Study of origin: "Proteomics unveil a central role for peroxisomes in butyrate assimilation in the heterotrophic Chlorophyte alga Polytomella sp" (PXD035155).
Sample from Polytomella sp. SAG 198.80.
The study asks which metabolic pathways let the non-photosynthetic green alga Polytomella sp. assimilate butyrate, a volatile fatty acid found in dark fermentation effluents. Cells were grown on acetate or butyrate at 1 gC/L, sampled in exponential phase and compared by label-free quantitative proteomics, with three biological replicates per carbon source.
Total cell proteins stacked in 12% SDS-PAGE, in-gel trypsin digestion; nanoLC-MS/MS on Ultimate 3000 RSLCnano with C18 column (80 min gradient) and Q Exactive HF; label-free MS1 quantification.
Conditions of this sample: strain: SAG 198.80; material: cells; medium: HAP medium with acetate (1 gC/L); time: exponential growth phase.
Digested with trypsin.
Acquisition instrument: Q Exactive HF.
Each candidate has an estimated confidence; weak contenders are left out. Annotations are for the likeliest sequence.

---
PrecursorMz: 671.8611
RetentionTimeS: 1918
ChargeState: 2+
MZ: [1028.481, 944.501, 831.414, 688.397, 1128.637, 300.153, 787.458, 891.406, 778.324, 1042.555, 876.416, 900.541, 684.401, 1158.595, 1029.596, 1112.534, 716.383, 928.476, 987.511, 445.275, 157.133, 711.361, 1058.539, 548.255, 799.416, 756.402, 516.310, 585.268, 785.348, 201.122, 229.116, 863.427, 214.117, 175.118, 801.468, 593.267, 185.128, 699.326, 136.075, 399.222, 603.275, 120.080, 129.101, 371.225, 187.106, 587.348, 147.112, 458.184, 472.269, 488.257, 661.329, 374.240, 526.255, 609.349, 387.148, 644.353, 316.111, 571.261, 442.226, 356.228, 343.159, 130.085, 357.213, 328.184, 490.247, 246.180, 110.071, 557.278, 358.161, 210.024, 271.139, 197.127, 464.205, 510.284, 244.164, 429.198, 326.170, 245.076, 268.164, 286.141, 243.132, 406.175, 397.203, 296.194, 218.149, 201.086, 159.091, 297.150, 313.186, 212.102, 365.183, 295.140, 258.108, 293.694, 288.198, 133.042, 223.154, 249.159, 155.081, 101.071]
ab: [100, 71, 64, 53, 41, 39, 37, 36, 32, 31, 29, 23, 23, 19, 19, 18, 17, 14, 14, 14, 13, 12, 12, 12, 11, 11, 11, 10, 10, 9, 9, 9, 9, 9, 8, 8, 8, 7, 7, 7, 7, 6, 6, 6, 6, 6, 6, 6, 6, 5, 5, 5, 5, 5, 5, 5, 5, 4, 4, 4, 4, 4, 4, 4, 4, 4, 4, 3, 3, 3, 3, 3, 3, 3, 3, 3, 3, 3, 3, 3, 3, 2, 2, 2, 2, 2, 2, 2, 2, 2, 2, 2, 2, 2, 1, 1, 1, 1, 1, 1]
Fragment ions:
* 147.112 = y1 +K
* 246.180 = y2 +V
* 374.240 = y3 +Q
* 445.275 = y4 +A
* 516.310 = y5 +A
* 587.348 = y6 +A
* 716.383 = y7 +E
* 831.414 = y8 +D
* 944.501 = y9 +I
* 1158.595 = y11 +DV
* 185.128 = b2 +AI
* 300.153 = b3 +D
* 399.222 = b4 +V
* 129.101 = y1-H2O
* 130.085 = y1-NH3
* 356.228 = y3-H2O
* 357.213 = y3-NH3
* 157.133 = a2
* 371.225 = a4
* 214.117 = AAA internal
* 271.139 = AAQ internal
* 316.111 = DEA internal
* 328.184 = IDV internal
* 343.159 = EAAA internal
* 358.161 = IDE internal
* 387.148 = DEAA internal
* 429.198 = IDEA internal
* 101.071 = imm. Q
Candidates:
1. AIDVIDEAAAQVK (prob. 0.99)
Error: -4.7 ppm; Bond coverage: 11 of 12; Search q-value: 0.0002; Protein: AAA+ ATPase domain-containing protein (PPAR00522_LOCUS14052, A0A7S0V7E5); Protein positions: 350-362; Stretches of unproven order: A1-I2